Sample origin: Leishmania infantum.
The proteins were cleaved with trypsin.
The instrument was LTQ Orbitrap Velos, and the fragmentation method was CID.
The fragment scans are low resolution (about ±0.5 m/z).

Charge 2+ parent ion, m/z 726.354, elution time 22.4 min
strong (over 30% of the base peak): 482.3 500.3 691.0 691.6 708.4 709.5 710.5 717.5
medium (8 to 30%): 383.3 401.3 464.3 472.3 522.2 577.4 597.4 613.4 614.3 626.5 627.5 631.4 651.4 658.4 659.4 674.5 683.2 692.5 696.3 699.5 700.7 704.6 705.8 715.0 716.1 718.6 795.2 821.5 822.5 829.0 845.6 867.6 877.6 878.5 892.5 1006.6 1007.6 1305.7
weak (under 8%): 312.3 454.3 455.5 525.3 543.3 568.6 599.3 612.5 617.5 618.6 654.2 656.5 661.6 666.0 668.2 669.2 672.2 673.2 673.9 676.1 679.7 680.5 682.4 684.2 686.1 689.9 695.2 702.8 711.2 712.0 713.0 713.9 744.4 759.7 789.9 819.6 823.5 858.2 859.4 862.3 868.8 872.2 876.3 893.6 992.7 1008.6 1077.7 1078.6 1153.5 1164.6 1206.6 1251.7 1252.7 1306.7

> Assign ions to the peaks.
y5 at 651.4 | y6 +G at 708.4 | y7 +L at 821.5 | y8 +A at 892.5 | y9 +N at 1006.6 | y10 +A at 1077.7 | y11 +S at 1164.6 | y12 +S at 1251.7 | y12(2+) at 626.5 | y13(2+) +E at 691.0 | b7 at 631.4 | b8 +L at 744.4 | b12 at 1206.6 | b13 +V at 1305.7 | b6-NH3 at 543.3 | b7-H2O at 613.4 | b7-NH3 at 614.3 | parent-H2O(2+) at 717.5 | y6 iso1 at 709.5 | y7 iso1 at 822.5 | y8 iso1 at 893.6 | y9 iso1 at 1007.6 | y10 iso1 at 1078.6 | b13 iso1 at 1306.7

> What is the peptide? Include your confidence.
AESSANALGEEFVK
Est. probability: 99%

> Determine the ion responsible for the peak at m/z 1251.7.
m/z 1251.7: y12, the last 12 residues (SSANALGEEFVK), charge 1+.

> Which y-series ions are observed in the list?
y5, y6, y7, y8, y9, y10, y11, y12 and y13.

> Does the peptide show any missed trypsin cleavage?
Zero missed sites.

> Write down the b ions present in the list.
b7, b8, b12 and b13.